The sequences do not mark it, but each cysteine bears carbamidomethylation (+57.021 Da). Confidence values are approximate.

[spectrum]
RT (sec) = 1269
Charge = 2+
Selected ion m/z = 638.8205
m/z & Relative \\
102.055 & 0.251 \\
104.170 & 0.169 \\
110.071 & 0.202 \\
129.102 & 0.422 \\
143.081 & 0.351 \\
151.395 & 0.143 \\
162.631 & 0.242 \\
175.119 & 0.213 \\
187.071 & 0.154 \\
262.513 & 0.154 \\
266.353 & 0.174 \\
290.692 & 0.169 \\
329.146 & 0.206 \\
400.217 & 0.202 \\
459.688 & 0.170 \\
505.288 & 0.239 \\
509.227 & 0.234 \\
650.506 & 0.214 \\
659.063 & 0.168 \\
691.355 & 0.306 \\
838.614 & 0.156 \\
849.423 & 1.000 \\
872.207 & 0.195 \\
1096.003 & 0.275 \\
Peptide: AAEGVSAADMAKR
Confidence in the match: very strong
Modifications: none; Elemental formula: C51H89N17O19S; Error: +1.8 ppm; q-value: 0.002; Source protein: RNA-binding protein 28 (RBM28, Q9NW13); Residues: 454-466; Precursor neutral mass: 1275.626 Da; Residues whose order the peaks leave open: E3-G4, S6-A7, A8-D9, M10-K12
Fragment annotation:
- 102.06: E immonium
- 143.08: b2
- 175.12: y1
- 329.15: b4
- 505.29: y4
- 691.36: y6
- 849.42: y8

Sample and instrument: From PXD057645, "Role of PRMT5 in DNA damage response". Biological source: Homo sapiens. The peptides result from digestion with trypsin. Acquisition: HCD on Orbitrap Exploris 240.